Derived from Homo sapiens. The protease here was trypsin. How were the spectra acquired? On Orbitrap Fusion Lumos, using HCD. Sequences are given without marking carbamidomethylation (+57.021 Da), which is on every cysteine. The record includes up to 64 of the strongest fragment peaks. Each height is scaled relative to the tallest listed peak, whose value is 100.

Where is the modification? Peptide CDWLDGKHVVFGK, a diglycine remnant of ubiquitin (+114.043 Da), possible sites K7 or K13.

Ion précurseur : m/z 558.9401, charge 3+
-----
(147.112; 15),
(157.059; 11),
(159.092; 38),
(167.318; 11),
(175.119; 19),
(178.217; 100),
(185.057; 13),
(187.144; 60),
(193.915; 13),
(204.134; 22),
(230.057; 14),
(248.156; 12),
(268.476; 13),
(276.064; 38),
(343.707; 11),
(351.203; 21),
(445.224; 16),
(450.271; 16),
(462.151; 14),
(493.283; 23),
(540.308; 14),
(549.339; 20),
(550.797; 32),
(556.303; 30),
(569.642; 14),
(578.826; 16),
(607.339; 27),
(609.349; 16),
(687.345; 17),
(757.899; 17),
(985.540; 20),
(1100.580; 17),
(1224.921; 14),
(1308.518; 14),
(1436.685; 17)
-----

y(2)+ at 204.134, y(3)+ at 351.203 and y(5)+ at 549.339 can be explained by K7 but not by K13. The modification is located at K7, i.e. CDWLDGK[+114.0429]HVVFGK.

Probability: 99%
Peak identities: 147.11 is y(1)+, 159.09 is immonium W, 204.13 is y(2)+, 276.06 is b(2)+, 343.71 is y(6)++, 351.20 is y(3)+, 450.27 is y(4)+, 462.15 is b(3)+, 493.28 is y(8)++, 549.34 is y(5)+, 550.80 is y(9)++, 607.34 is y(10)++, 757.90 is y(12)++, 985.54 is y(8)+, 1100.58 is y(9)+